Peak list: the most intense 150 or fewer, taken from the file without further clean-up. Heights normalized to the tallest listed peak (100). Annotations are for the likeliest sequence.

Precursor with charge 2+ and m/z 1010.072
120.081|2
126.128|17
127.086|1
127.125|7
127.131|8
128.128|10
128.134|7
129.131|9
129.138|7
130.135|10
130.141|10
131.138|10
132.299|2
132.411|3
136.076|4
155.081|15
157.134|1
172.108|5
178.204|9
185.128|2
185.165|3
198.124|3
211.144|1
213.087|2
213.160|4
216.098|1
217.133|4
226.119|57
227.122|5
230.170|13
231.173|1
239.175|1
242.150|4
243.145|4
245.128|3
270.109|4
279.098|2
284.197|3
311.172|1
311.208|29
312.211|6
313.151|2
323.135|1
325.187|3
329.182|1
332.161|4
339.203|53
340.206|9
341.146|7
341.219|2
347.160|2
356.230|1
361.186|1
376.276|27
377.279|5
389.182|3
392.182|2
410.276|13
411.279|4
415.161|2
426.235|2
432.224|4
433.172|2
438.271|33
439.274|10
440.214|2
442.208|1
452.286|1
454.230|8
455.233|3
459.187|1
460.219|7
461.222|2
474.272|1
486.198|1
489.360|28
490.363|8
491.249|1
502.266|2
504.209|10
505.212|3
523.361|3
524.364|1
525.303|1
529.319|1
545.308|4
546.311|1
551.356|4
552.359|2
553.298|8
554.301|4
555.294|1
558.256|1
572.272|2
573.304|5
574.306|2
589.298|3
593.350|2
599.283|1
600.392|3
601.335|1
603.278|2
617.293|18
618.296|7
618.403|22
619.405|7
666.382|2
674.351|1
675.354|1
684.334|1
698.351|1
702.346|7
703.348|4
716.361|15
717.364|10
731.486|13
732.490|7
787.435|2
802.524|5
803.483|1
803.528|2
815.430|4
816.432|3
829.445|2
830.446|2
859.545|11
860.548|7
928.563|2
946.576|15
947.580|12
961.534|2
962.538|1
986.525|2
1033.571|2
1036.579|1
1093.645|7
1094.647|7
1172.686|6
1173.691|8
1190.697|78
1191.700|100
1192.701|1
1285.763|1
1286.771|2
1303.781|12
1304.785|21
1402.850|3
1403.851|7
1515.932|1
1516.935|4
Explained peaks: imm F at 120.081 | reporter at 126.128 | reporter at 127.125 | reporter at 127.131 | reporter at 128.128 | reporter at 128.134 | reporter at 129.131 | reporter at 129.138 | reporter at 130.135 | reporter at 130.141 | reporter at 131.138 | imm Y at 136.076 | internal-SGA at 216.098 | internal-PGA at 226.119 | internal-PGA M+1 at 227.122 | cleaved tag at 230.170 | cleaved tag M+1 at 231.173 | internal-GAL at 242.150 | internal-DPG at 270.109 | b2 at 279.098 | internal-ALV at 284.197 | internal-SGAL at 329.182 | internal-PFS at 332.161 | internal-PGAL at 339.203 | internal-PGAL M+1 at 340.206 | internal-DPGA at 341.146 | internal-GALV at 341.219 | y1 at 376.276 | y1 M+1 at 377.279 | internal-PFSG at 389.182 | b4-H2O at 415.161 | b4 at 433.172 | internal-PGALV at 438.271 | internal-PGALV M+1 at 439.274 | internal-PFSGA at 460.219 | internal-PFSGA M+1 at 461.222 | b5-H2O at 486.198 | y2 at 489.360 | y2 M+1 at 490.363 | b5 at 504.209 | b5 M+1 at 505.212 | internal-PGALVI at 551.356 | internal-PGALVI M+1 at 552.359 | internal-PFSGAL at 573.304 | internal-PFSGAL M+1 at 574.306 | a6 at 589.298 | b6-H2O at 599.283 | y3-H2O at 600.392 | b6 at 617.293 | b6 M+1 at 618.296 | y3 at 618.403 | y3 M+1 at 619.405 | b7-H2O at 698.351 | b7 at 716.361 | b7 M+1 at 717.364 | y4 at 731.486 | y4 M+1 at 732.490 | y5 at 802.524 | y5 M+1 at 803.528 | b8 at 829.445 | b8 M+1 at 830.446 | y6 at 859.545 | y6 M+1 at 860.548 | y7-H2O at 928.563 | y7 at 946.576 | y7 M+1 at 947.580 | y8 at 1093.645 | y8 M+1 at 1094.647 | y9-H2O at 1172.686 | y9-H2O M+1 at 1173.691 | y9 at 1190.697 | y9 M+1 at 1191.700 | y9 M+2 at 1192.701 | y10-H2O at 1285.763 | y10 at 1303.781 | y11 at 1402.850 | y12 at 1515.932
First choice: YDPGALVIPFSGALELK(tmt) 99%
Modified residues: a TMT 6/10/11-plex tag on K17 | Elemental formula: C93[13C]4H152N19[15N]O26 | Monoisotopic mass: 2018.1291 Da | Matched intensity: 76% | Source protein: Obg-like ATPase 1 (Ola1, Q9CZ30) | Measured neutral mass: 2018.129 Da | Order not fixed by the main ion series: Y1-D2, P3-G4

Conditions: Taxonomy: Mus musculus. Conditions of this sample: run type: fraction series; material: liver; genotype: Hlcs floxed; time: 24 h fasted; tmt mix: eGFP-injected control and iCre-injected Hlcs liver knockout; fraction: 8. Proteins were cut into peptides with trypsin. Measured on Orbitrap Fusion Lumos (HCD).